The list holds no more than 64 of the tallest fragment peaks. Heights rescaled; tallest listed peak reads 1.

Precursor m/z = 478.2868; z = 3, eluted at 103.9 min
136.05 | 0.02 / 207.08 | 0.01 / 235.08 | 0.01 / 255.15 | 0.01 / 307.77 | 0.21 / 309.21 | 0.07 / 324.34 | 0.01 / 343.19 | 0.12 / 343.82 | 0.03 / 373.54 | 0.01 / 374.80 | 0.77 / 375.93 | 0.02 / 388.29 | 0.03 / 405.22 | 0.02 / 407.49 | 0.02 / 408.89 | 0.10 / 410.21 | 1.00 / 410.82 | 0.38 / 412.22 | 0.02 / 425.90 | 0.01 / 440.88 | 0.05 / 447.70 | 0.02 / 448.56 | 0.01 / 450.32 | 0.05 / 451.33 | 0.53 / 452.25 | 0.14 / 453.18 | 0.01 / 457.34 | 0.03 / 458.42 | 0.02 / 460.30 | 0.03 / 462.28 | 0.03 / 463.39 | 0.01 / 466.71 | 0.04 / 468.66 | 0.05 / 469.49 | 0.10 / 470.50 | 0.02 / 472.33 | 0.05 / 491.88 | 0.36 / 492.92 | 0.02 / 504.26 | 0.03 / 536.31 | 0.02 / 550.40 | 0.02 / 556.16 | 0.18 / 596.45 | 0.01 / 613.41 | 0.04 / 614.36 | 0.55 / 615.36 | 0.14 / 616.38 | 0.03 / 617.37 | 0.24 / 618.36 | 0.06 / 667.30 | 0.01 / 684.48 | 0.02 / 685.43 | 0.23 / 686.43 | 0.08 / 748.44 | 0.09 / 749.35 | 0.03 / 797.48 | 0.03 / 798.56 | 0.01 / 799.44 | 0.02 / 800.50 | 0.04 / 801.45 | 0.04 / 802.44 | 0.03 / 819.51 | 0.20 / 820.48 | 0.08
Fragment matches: 451.33 is y1 +K[TMTpro]; 614.36 is y2 +Y; 307.77 is y2++; 685.43 is y3 +A; 343.19 is y3++; 408.89 is y4++ +M; 504.26 is b2 +[TMTpro]-AQ; 617.37 is b3 +I; 748.44 is b4 +M; 374.80 is b4++; 819.51 is b5 +A; 410.21 is b5++; 491.88 is b6++ +Y; 799.44 is y4-NH3; 136.05 is Imm-Y; 452.25 is y1 iso1; 615.36 is y2 iso1; 618.36 is b3 iso1; 686.43 is y3 iso1; 749.35 is b4 iso1; 820.48 is b5 iso1
Top hit: [TMTpro]-AQIMAYK[TMTpro]
P(correct): 99%
Modified residues: a TMTpro tag on the N-terminus and a TMTpro tag on K7 | Chemical formula: C53[13C]14H111N11[15N]4O16S | Calculated mass: 1431.8405 Da | Share of listed intensity explained: 75% | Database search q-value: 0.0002

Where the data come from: Organism: Homo sapiens. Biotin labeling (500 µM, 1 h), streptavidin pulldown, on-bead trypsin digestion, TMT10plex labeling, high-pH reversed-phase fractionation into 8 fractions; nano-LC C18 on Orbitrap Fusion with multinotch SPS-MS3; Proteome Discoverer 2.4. The protease here was trypsin. The spectra come from Orbitrap Fusion, and fragmentation was by CID. Low-resolution MS/MS; allow 0.5 m/z on fragment masses.